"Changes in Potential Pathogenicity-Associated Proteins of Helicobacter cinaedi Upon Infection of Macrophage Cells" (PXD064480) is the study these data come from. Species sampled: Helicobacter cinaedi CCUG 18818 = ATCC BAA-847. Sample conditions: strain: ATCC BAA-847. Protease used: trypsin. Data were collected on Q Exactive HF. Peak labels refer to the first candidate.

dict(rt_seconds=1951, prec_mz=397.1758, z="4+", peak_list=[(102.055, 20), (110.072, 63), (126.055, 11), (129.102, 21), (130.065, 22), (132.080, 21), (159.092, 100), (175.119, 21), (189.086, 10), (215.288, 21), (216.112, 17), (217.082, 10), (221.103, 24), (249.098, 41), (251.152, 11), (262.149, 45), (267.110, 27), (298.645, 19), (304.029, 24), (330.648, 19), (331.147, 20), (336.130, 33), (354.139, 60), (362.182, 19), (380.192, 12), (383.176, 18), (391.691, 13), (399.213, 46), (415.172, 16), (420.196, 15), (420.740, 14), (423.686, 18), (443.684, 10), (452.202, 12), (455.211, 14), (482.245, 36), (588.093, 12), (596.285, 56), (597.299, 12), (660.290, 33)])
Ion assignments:
m/z 102.055: immonium E
m/z 110.072: immonium H
m/z 159.092: immonium W
m/z 175.119: y1+
m/z 189.086: a2+
m/z 217.082: b2+
m/z 249.098: EH-H2O internal
m/z 251.152: HL internal
m/z 262.149: y2+
m/z 267.110: EH internal
m/z 330.648: y5++
m/z 336.130: b3-H2O+
m/z 354.139: b3+
m/z 362.182: EHL-H2O internal
m/z 380.192: EHL internal
m/z 391.691: y6-CH4SO++
m/z 399.213: y3+
m/z 415.172: y6-NH3++
m/z 420.196: y7-CH4SO++
m/z 423.686: y6++
m/z 443.684: y7-NH3++
m/z 452.202: y7++
m/z 482.245: y4-CH4SO+
m/z 660.290: y5+
Top hit: SEHLESGWNM(ox)HSR
Match confidence: 0.99
Other contenders: -
Formula: C65H96N22O23S | Mass error: +0.1 ppm | Explained intensity: 68% | Backbone bonds with an ion: 8 of 12 | Order not fixed by the main ion series: S1-E2, L4-S6, N9-M10